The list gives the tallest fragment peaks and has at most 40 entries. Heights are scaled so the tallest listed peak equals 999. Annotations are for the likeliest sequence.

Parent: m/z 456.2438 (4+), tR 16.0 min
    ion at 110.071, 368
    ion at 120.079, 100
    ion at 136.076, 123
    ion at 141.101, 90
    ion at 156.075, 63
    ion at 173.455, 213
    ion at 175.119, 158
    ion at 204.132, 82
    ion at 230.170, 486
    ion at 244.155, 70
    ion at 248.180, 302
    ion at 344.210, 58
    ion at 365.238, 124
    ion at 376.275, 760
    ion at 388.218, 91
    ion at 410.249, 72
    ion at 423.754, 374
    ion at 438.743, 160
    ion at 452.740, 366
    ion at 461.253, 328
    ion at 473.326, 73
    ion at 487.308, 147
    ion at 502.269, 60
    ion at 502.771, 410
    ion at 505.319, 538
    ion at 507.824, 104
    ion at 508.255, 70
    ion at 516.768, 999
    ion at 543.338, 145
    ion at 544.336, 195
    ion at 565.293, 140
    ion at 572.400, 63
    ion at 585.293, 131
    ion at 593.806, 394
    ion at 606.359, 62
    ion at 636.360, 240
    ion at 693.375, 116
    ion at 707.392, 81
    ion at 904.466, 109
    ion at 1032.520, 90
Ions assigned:
| m/z | ion |
|---|---|
| 516.768 | b6^2 |
| 376.275 | y1 |
| 505.319 | y2 |
| 230.170 | cleaved tag |
| 593.806 | b8^2 |
| 452.740 | b5^2 |
| 636.360 | y3 |
| 487.308 | y2-H2O |
| 565.293 | b7^2 |
| 585.293 | b8-NH3^2 |
| 136.076 | immonium Y |
| 693.375 | y4 |
| 904.466 | b5 |
| 388.218 | b4^2 |
| 1032.520 | b6 |
| 508.255 | b6-NH3^2 |
| 244.155 | y2-H2O^2 |
Best candidate: [TMT6plex]-RPYEEQPGMEK[TMT6plex], 99%
Mods: a TMT 6/10/11-plex tag on the N-terminus and a TMT 6/10/11-plex tag on K11 | Chemical formula: C74[13C]8H130N18[15N]2O24S | Precursor mass error: -2.0 ppm | Order not shown by the fragments: R1-E4

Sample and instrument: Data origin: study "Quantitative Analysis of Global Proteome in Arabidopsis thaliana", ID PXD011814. Derived from Arabidopsis thaliana. Liquid nitrogen grinding, urea lysis, TCA precipitation, trypsin digestion, TMT 6-plex labelling, high pH RP-HPLC into 18 fractions, nanoLC-MS/MS on Q Exactive with EASY-nLC 1000. Sample conditions: material: seedling. Proteolysis was carried out with trypsin. Setup: Q Exactive, HCD.